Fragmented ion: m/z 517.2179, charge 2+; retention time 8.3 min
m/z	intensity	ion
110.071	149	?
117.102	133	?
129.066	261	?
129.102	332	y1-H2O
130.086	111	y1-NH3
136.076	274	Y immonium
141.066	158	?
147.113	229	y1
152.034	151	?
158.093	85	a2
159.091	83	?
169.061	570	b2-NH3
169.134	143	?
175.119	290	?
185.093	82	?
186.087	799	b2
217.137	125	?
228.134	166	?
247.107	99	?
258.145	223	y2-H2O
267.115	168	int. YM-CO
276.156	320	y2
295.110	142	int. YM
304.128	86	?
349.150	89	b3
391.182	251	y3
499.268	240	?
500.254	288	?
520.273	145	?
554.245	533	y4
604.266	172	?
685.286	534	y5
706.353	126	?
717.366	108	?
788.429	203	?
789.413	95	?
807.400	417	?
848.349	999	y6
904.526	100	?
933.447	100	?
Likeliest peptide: GQYMYDEK, 99%
Modified residues: none
Calculated mass: 1032.4222 Da
Precursor error: -1.0 ppm
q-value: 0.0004
Observed mass: 1032.421 Da
Residues the ladder does not order: G1-Q2

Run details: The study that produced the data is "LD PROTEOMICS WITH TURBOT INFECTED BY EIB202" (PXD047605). The origin of the sample is Scophthalmus maximus. Sample conditions: material: liver lipid droplets; time: 48 hours post-injection; treatment: PBS injection (control). The enzyme used for digestion was trypsin. Instrument = Q Exactive HF; fragmentation = HCD.